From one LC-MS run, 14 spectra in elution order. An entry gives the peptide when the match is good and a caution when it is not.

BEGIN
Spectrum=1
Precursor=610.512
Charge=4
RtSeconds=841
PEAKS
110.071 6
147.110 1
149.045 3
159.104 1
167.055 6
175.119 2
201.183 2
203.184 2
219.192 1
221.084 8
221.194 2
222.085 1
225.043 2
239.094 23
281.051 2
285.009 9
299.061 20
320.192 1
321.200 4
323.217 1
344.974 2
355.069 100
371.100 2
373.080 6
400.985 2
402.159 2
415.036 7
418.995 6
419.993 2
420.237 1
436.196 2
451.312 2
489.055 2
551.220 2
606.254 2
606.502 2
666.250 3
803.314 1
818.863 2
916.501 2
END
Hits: {"(itraq8)-GHRPMYC(cam)SNNDHDDC(cam)TR": 0.90}
Share of listed intensity explained: 9%
Peptide ends: one end was not made by the enzyme
Explained peaks: 175.12: y1 | 436.20: y3 | 551.22: y4 | 666.25: y5 | 803.31: y6 | 402.16: y6++ | 818.86: b11++ | 606.25: parent-NH3++++ | 110.07: imm(H) | 606.50: parent-NH3++++ isotope

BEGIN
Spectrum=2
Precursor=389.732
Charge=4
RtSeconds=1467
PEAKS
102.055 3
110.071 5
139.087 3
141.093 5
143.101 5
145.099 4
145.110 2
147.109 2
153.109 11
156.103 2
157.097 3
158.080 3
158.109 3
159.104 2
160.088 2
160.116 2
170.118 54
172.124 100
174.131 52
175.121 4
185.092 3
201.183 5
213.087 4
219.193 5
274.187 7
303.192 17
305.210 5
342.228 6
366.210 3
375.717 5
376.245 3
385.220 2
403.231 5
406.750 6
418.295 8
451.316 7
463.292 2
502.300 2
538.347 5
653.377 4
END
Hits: {"IK(itraq8)HELEVEVR": 0.90}
Share of listed intensity explained: 12%
Explained peaks: 175.12: y1 | 274.19: y2 | 403.23: y3 | 502.30: y4 | 342.23: b3++ | 406.75: b4++ | 463.29: b5++ | 385.22: y3-H2O | 102.06: imm(E) | 110.07: imm(H) | 305.21: cleaved tag

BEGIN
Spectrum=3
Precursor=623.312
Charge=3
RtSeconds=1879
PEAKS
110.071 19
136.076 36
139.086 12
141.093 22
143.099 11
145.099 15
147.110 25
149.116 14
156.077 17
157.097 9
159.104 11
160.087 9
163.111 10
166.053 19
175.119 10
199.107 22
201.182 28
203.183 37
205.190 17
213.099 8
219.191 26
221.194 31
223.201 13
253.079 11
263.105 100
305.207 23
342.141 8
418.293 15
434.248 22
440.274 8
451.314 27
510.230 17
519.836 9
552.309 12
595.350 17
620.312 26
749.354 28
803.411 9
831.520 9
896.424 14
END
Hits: {"(itraq8)-EADEFYK(itraq8)NPM(ox)": 0.95}
Share of listed intensity explained: 39%
Peptide ends: one end was not made by the enzyme
Explained peaks: 166.05: y1 | 263.11: y2 | 434.25: b1 | 620.31: b3 | 749.35: b4 | 896.42: b5 | 803.41: b8++ | 199.11: y2-CH4SO | 136.08: imm(Y) | 305.21: cleaved tag

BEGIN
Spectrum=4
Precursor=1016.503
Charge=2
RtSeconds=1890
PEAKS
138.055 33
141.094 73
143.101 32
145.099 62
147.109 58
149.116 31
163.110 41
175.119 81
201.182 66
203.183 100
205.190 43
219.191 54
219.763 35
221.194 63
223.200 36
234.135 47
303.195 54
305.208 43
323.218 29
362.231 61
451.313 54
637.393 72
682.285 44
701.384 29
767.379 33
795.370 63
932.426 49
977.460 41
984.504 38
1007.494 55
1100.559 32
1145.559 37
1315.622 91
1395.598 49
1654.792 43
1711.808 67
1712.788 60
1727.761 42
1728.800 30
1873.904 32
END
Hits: {"(itraq8)-GP(ox)AGNP(ox)GPAGPQGFQGMR": 0.20, "(itraq8)-GPAGNP(ox)GP(ox)AGPQGFQGMR": 0.10}
These differ only in where the modification sits.
Explained peaks under the best match: 175.12: y1 | 977.46: y9 | 1145.56: y11 | 1315.62: y13 | 362.23: b1 | 984.50: b8 | 1007.49: parent-H2O++

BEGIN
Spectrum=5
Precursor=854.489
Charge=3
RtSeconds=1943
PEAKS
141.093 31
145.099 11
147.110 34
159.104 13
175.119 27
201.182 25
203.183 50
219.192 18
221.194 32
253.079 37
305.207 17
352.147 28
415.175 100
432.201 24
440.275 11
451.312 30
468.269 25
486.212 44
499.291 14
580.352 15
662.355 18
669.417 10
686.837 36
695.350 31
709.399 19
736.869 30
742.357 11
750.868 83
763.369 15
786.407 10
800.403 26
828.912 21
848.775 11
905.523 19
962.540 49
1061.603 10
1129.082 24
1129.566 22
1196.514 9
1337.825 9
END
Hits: {"(itraq8)-GHYPTYSIPEEVK(itraq8)K(itraq8) isolated at M+1": 0.75}
Explained peaks: 451.31: y1 | 1337.83: y6 | 669.42: y6++ | 499.29: b2 | 662.36: b3

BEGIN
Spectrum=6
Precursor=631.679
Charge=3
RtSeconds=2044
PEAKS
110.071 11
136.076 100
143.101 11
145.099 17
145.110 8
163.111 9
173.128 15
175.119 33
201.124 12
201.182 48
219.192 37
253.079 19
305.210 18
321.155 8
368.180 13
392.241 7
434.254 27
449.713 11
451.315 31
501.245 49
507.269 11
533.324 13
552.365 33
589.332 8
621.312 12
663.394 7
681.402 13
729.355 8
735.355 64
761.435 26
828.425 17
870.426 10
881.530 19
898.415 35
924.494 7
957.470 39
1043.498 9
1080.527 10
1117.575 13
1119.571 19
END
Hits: {"(itraq8)-SDNNYISLETK(itraq8) isolated at M+1": 0.99}
Share of listed intensity explained: 43%
Explained peaks: 451.32: y1 | 552.37: y2 | 681.40: y3 | 881.53: y5 | 392.24: b1 | 507.27: b2 | 621.31: b3 | 735.36: b4 | 898.42: b5 | 663.39: y3-H2O | 1080.53: b7-H2O | 870.43: a5 | 136.08: imm(Y) | 305.21: cleaved tag

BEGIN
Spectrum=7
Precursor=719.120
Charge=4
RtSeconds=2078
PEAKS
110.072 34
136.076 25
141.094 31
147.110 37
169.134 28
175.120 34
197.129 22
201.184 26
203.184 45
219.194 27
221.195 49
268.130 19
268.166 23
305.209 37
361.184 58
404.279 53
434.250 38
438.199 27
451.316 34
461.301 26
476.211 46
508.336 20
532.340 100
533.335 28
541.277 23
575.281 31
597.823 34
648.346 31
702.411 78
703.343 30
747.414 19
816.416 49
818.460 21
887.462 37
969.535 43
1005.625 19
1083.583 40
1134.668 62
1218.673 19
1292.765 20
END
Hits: {"(itraq8)-VGAP(ox)GPP(ox)GPP(ox)GPP(ox)GESAPVAIQVDGER": 0.55}
Explained peaks: 175.12: y1 | 361.18: y3 | 476.21: y4 | 575.28: y5 | 703.34: y6 | 816.42: y7 | 887.46: y8 | 1083.58: y10 | 404.28: b1 | 461.30: b2 | 532.34: b3 | 702.41: b5 | 969.54: b8 | 169.13: int(PV-CO) | 197.13: int(PV) | 268.13: int(P(ox)GP) | 268.17: int(APV) | 438.20: int(P(ox)GPP(ox)G)

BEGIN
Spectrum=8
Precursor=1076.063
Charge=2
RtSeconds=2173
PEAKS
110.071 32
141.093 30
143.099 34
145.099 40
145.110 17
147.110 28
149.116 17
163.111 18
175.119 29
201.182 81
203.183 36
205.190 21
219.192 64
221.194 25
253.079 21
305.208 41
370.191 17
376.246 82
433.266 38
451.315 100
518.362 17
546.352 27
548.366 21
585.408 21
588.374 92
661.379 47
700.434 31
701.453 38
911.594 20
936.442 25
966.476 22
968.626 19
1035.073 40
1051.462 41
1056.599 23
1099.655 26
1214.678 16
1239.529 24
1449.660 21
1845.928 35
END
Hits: {"(itraq8)-AGIDC(cam)DDMGPIIHK(itraq8) isolated at M+1": 0.99}
Share of listed intensity explained: 48%
Explained peaks: 451.32: y1 | 588.37: y2 | 701.45: y3 | 911.59: y5 | 968.63: y6 | 1099.66: y7 | 1214.68: y8 | 376.25: b1 | 433.27: b2 | 546.35: b3 | 661.38: b4 | 936.44: b6 | 1051.46: b7 | 1239.53: b9 | 1449.66: b11 | 518.36: a3 | 110.07: imm(H)

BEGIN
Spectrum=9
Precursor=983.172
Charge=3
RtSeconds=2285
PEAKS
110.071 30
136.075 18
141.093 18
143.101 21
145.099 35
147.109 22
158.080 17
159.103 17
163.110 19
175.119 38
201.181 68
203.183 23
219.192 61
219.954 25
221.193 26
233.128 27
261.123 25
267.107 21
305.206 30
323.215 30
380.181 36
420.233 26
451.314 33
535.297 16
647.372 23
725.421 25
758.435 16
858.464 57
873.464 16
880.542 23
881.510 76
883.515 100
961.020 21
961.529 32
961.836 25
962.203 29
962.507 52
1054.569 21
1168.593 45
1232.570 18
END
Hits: {"(itraq8)-K(itraq8)EVFAHEHEPM(ox)DDLEEIVR": 0.65, "(itraq8)-K(itraq8)EVFAHEHEP(ox)MDDLEEIVR": 0.15}
These differ only in where the modification sits.
Explained peaks under the best match: 175.12: y1 | 758.44: y6 | 873.46: y7 | 1232.57: y10 | 725.42: b7++ | 858.46: b9++ | 961.84: parent-CH4SO+++ | 110.07: imm(H)

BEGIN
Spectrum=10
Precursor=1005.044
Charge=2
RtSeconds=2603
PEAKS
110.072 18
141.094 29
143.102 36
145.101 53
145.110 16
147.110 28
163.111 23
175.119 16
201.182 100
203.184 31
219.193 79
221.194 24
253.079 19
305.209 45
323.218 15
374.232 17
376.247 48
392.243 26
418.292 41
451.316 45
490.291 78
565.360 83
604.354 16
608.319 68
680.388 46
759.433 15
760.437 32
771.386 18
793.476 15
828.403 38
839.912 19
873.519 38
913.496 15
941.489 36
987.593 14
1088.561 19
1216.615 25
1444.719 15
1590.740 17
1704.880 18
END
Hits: {"(itraq8)-STDYGIFQIN(deam)NK(itraq8)": 0.99}
Share of listed intensity explained: 34%
Explained peaks: 451.32: y1 | 565.36: y2 | 680.39: y3 | 793.48: y4 | 392.24: b1 | 608.32: b3 | 771.39: b4 | 828.40: b5 | 941.49: b6 | 1088.56: b7 | 1216.62: b8 | 1444.72: b10 | 913.50: a6

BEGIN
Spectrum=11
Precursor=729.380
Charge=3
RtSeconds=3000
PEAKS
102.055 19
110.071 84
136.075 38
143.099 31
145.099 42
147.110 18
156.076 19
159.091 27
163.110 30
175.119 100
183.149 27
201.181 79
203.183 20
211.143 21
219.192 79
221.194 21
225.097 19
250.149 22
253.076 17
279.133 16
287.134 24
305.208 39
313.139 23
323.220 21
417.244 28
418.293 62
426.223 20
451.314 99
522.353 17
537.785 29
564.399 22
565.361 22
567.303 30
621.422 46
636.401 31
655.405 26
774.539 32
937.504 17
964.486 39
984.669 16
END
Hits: {"(itraq8)-IFAWN(deam)HFDNN(deam)GIK(itraq8)": 0.85}
Share of listed intensity explained: 32%
Explained peaks: 451.31: y1 | 564.40: y2 | 621.42: y3 | 418.29: b1 | 565.36: b2 | 636.40: b3 | 937.50: b5 | 537.79: b6++ | 110.07: imm(H) | 159.09: imm(W)

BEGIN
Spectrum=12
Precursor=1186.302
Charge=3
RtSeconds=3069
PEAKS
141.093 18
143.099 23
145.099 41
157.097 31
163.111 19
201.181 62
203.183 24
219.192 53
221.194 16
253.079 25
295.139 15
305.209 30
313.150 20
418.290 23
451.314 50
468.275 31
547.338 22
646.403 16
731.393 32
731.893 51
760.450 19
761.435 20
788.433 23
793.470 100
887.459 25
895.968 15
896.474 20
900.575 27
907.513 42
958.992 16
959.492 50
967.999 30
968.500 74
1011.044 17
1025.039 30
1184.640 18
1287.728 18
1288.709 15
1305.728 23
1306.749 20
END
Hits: {"(itraq8)-LEVNFPTTVPSQSTAPN(deam)VAIYEVPSASK(itraq8) isolated at M+1": 0.65, "(itraq8)-LEVNFPTTVPSQ(deam)STAPNVAIYEVPSASK(itraq8) isolated at M+1": 0.15, "(itraq8)-LEVNFPTTVPSQ(deam)STAPN(deam)VAIYEVPSASK(itraq8)": 0.10}
Deamidation and a 13C precursor both add about 1 Da.
Explained peaks under the best match: 451.31: y1 | 793.47: y5 | 1184.64: y8 | 418.29: b1 | 547.34: b2 | 646.40: b3 | 760.45: b4 | 907.51: b5 | 1305.73: b9 | 1025.04: y17-H2O++ | 1287.73: b9-H2O | 1288.71: b9-NH3 | 295.14: int(PSQ-H2O) | 313.15: int(PSQ) | 305.21: cleaved tag

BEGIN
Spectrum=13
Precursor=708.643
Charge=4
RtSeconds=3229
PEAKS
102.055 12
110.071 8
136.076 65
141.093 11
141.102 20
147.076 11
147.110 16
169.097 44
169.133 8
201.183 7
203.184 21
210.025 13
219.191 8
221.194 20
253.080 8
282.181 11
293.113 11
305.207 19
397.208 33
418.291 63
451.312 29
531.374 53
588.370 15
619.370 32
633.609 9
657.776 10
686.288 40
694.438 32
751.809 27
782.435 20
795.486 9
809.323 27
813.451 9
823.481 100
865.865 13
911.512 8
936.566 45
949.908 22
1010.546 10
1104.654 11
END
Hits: {"(itraq8)-LSNYLDPVGELHWDK(itraq8)PIVQ": 0.80}
Explained peaks: 147.08: y1 | 813.45: y11++ | 911.51: y13++ | 619.37: b3 | 782.44: b4 | 1010.55: b6 | 102.06: imm(E) | 110.07: imm(H) | 136.08: imm(Y)

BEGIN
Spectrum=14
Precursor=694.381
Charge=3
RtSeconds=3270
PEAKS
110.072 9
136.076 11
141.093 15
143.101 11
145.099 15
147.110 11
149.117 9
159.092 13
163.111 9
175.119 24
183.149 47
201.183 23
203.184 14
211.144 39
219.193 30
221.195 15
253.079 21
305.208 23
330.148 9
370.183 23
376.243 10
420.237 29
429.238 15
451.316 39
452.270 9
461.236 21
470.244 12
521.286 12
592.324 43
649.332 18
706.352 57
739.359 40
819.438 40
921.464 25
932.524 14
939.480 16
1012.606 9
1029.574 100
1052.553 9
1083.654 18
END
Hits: {"(itraq8)-N(deam)TAM(ox)ISIPLLGPTFER": 0.99}
Share of listed intensity explained: 57%
Explained peaks: 175.12: y1 | 649.33: y5 | 706.35: y6 | 819.44: y7 | 932.52: y8 | 1029.57: y9 | 420.24: b1 | 521.29: b2 | 592.32: b3 | 739.36: b4 | 939.48: b6 | 1052.55: b7 | 921.46: b6-H2O | 183.15: int(IP-CO) | 211.14: int(IP)

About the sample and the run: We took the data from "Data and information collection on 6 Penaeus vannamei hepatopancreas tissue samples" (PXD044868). Biological source: Penaeus vannamei. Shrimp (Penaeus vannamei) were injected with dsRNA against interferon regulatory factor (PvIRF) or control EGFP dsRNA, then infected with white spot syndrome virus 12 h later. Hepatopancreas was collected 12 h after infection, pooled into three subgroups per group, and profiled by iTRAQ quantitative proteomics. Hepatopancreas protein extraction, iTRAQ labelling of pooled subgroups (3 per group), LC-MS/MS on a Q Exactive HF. The sample: material: hepatopancreas; treatment: white spot syndrome virus infection; time: 12 h post infection. Digest: trypsin. Note that the instrument was Q Exactive HF.